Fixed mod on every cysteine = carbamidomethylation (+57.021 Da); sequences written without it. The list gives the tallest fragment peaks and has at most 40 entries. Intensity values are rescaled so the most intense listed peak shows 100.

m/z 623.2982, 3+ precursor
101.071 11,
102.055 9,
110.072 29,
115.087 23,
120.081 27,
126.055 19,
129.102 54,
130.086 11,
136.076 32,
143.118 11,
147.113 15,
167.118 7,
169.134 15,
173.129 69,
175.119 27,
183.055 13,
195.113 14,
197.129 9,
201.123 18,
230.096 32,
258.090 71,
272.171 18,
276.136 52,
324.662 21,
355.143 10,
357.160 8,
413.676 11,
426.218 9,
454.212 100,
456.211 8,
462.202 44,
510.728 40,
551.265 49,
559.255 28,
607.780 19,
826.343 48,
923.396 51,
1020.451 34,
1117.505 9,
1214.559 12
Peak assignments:
y1 175.119
y2 272.171
y6 826.343
y6++ 413.676
y7 923.396
y7++ 462.202
y8 1020.451
y8++ 510.728
y9 1117.505
y9++ 559.255
y10 1214.559
y10++ 607.780
b2 201.123
a2 173.129
internal PP-CO 167.118
internal VP-CO 169.134
internal PP 195.113
internal VP 197.129
internal PC-CO 230.096
internal PC 258.090
internal PCP 355.143
internal VPC 357.160
internal VPCP 454.212
internal PCPVP 551.265
imm H 110.072
Sequence: TVPCPVPPPPPCCHPR 99%
Modifications: only the fixed ones; Theoretical neutral mass: 1866.8692 Da; Error: +1.9 ppm; Matched intensity: 71%; Bond coverage: 8 of 15; Observed mass: 1866.873 Da

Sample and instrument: Source species: Homo sapiens. Peptides were fragmented with HCD.